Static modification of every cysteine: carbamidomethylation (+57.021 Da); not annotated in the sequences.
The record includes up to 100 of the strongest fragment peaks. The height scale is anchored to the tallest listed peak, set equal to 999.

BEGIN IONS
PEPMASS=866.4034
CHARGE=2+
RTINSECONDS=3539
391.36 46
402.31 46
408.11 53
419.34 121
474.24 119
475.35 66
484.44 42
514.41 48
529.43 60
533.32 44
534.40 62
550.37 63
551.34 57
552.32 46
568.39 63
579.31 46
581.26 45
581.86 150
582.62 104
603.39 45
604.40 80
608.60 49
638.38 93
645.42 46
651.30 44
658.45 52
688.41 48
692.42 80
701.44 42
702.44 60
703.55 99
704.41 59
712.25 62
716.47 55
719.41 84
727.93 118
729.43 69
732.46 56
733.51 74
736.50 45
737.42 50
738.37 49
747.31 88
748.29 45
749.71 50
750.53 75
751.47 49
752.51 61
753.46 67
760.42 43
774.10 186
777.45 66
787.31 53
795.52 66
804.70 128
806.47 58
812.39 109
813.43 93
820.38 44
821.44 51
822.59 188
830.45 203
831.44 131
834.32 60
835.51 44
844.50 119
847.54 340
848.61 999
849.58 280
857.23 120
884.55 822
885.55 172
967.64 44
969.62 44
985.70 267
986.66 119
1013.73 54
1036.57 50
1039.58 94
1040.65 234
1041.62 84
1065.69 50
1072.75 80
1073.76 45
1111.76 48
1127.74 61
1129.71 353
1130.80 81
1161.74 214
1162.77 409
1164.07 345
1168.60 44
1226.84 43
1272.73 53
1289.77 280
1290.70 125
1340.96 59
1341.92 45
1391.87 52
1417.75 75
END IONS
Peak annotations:
y4 529.43
b6 603.39
y5 658.45
a8 719.41
b8-18 729.43
b8 747.31
b8 iso1 748.29
y14^2+ 774.10
b9-18 830.45
b9 848.61
b9 iso1 849.58
y7 884.55
y7 iso1 885.55
y8-18 967.64
y8 985.70
y8 iso1 986.66
y9 1072.75
y9 iso1 1073.76
y10-18 1111.76
y10 1129.71
y10 iso1 1130.80
y11-17 1272.73
y11 1289.77
y11 iso1 1290.70
y13 1417.75
Proposed peptides:
  GQEGACGSTPEEQLLR, probability 99%
Formula: C69H114N22O28S
Mass error: +1.7 ppm
Share of listed intensity explained: 42%
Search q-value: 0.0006
Protein match: TonB-dependent receptor (MXAN_1450, Q1DCB6)
Location: 559-574
Precursor neutral mass: 1730.792 Da
Termini: one end was not made by the enzyme
Order not fixed by the main ion series: G1-Q2, G4-A5, P10-E11, Q13-R16

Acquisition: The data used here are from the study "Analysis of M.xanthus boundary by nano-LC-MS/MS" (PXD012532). Sample from Myxococcus xanthus DK 1622. Colony cells at interaction zone scraped from CTT agar, sonicated in PBS, reduced/alkylated, filter desalted, trypsin in-solution digest, ZipTip C18; nano-LC C18 (Reprosil) 120 min gradient, LTQ Orbitrap Velos Pro, DDA top10 CID. Experimental condition: strain: DK1622; material: colony cells from interaction zone; medium: CTT agar (1.5%); pairing: wild type with wild type (non-boundary); genotype: wild type. Cleaved with trypsin. Recorded with CID fragmentation (instrument: LTQ Orbitrap Velos). MS2 resolution: low (0.5 m/z tolerance).